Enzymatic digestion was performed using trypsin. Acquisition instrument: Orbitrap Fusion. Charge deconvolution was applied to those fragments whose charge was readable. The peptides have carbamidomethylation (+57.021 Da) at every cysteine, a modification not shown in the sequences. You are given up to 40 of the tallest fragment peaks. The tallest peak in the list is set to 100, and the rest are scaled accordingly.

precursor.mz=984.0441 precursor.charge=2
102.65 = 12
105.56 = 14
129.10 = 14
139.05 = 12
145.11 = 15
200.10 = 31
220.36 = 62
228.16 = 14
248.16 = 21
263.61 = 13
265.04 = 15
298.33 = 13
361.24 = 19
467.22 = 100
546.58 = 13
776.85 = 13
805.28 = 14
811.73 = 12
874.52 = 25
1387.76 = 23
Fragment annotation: 248.16 = y2 +TK, 361.24 = y3 +L, 874.52 = y8, 467.22 = b5, 129.10 = y1-H2O, 200.10 = AQ internal
Match: [Gln->pyro-Glu]-QVAQGLSINQASLEAILTK
Match probability: 90%
Also possible: nothing close
Molecular formula: C86H147N23O29 | Calculated monoisotopic mass: 1966.0735 Da | Precursor error: +0.1 ppm | Explained intensity: 46% | Cleavages seen: 4 of 18 | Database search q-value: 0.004 | Precursor neutral mass: 1966.074 Da | Stretches of unproven order: Q1-G5, L6-A11, S12-I16, T18-K19